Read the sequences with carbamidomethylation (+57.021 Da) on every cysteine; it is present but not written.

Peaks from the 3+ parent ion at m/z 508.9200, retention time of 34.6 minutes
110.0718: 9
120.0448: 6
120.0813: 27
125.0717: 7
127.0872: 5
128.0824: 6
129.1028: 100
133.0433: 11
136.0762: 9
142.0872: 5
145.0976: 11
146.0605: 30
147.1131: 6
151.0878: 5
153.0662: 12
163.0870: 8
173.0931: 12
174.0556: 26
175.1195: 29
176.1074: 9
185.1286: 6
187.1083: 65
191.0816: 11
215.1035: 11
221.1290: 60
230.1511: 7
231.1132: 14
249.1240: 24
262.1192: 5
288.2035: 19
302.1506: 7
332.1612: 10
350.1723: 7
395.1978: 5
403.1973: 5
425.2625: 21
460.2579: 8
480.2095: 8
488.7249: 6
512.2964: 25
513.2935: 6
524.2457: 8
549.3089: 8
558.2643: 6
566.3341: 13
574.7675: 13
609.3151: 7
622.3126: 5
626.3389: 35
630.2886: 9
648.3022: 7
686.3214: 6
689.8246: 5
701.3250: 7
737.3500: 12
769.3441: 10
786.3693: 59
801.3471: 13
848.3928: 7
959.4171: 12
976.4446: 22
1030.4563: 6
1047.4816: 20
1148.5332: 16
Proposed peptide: KTFTAW[Trp->Kynurenin]CNSHLR
P(correct): 90%
Elemental formula: C66H101N21O19S
Calculated monoisotopic mass: 1523.7303 Da
Matched intensity: 43%
Bonds covered: 10 of 11
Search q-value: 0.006
Fragment matches: y6 786.37; y5 626.34; y1 175.12; imm F 120.08; y4 512.30; y7 976.44; y3 425.26; y8 1047.48; y2 288.20; y9 1148.53; y9²⁺ 574.77; y7-NH3 959.42; imm C(cam) 133.04; internal TFT-H2O 332.16; y6-NH3 769.34; imm H 110.07; b5 549.31; y7-NH3²⁺ 480.21; y8²⁺ 524.25; b4-H2O 460.26; y10²⁺ 648.30; b2 230.15; y5-NH3 609.32; internal TFT 350.17; y8-NH3 1030.46; y7²⁺ 488.72; y11-H2O²⁺ 689.82

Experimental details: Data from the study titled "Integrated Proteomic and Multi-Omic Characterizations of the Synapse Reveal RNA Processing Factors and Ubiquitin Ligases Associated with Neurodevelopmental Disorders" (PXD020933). The study covers Homo sapiens and Mus musculus. Recorded for this sample: material: cortex; genotype: wild type; treatment: immunoprecipitation with anti-CUL3; time: adult; extract: immunoprecipitate. The enzyme used for digestion was trypsin. The mass spectrometer used was Q Exactive, with HCD as the fragmentation method.